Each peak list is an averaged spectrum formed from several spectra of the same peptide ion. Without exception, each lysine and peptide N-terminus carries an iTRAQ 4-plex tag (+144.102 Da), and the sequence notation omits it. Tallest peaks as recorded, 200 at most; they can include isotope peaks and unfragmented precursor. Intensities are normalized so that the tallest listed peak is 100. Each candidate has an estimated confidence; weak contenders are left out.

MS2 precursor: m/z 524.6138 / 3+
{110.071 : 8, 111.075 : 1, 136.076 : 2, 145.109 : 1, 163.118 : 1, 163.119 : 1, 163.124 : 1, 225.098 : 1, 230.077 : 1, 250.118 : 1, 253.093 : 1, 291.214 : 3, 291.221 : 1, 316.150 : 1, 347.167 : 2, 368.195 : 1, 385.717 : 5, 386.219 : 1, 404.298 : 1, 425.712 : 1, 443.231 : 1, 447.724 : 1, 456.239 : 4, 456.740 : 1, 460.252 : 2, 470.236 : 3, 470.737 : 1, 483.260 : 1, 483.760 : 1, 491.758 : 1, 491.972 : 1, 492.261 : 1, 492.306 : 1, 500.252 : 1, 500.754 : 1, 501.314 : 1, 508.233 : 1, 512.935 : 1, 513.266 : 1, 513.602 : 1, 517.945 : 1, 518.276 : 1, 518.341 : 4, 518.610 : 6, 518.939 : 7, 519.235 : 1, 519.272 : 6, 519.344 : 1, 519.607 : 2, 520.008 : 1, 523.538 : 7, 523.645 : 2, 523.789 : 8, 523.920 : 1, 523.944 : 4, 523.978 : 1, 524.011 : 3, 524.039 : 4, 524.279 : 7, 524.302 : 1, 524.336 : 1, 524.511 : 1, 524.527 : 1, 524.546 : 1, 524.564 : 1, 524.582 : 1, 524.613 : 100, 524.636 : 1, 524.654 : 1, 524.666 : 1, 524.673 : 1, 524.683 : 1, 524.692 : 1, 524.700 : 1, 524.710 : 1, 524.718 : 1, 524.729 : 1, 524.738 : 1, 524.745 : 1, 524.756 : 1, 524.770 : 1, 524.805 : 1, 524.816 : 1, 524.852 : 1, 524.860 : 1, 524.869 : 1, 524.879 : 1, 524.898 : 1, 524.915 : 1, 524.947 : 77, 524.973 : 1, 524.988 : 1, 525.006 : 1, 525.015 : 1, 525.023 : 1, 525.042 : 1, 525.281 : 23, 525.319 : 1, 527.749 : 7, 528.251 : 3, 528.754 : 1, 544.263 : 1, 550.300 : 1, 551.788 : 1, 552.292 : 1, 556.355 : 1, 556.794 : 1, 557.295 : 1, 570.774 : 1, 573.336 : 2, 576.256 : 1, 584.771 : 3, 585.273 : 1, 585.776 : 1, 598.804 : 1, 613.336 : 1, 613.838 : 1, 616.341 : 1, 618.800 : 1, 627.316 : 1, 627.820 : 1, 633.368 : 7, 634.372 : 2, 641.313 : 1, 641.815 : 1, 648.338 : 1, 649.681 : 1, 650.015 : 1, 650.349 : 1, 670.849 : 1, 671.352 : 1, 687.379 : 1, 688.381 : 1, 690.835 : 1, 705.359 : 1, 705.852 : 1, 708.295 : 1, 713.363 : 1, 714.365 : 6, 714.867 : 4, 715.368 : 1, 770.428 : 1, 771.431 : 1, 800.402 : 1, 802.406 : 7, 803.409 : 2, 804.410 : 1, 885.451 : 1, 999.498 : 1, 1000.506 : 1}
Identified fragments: y1 +K = 291.214, y2 +I = 404.298, y3 +N = 518.341, y4 +D = 633.368, y5 +H = 770.428, y5++ = 385.717, y6 +D = 885.451, y6++ = 443.231, y7 +N = 999.498, y7++ = 500.252, y8++ +I = 556.794, y9++ +I = 613.336, y10++ +D = 670.849, b2 +SD = 347.167, b3 +I = 460.252, b4 +I = 573.336, b5 +N = 687.379, b6 +D = 802.406, b7++ +H = 470.236, b8++ +D = 527.749, b9++ +N = 584.771, b10++ +I = 641.313, y3-NH3 = 501.314, y4-NH3 = 616.341, b8-NH3++ = 519.235, b9-NH3++ = 576.256, p-H2O+++ = 518.610, p-NH3+++ = 518.939, p+++ = 524.613, int(DH-CO) = 225.098, int(ND) = 230.077, int(DH) = 253.093, int(DIIN) = 456.239, imm(H) = 110.071, tag ion = 145.109, imm(H) isotope = 111.075, y5++ isotope = 386.219, b7++ isotope = 470.737, y7++ isotope = 500.754, p-NH3+++ isotope = 519.272, p-NH3+++ 2nd isotope = 519.607, b8++ isotope = 528.251, b8++ 2nd isotope = 528.754, y8++ isotope = 557.295, b9++ isotope = 585.273, b9++ 2nd isotope = 585.776, y9++ isotope = 613.838, y4 isotope = 634.372, b10++ isotope = 641.815, y10++ isotope = 671.352, b5 isotope = 688.381, y5 isotope = 771.431, b6 isotope = 803.409, b6 2nd isotope = 804.410, y7 isotope = 1000.506
Best hit: SDIINDHDNIK
Match probability: 0.99
Next best: none close
Molecular formula: C61[13C]6H110N18[15N]2O23
Monoisotopic mass: 1570.8195 Da

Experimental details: Species of origin: Plasmodium falciparum. The fragmentation method was HCD.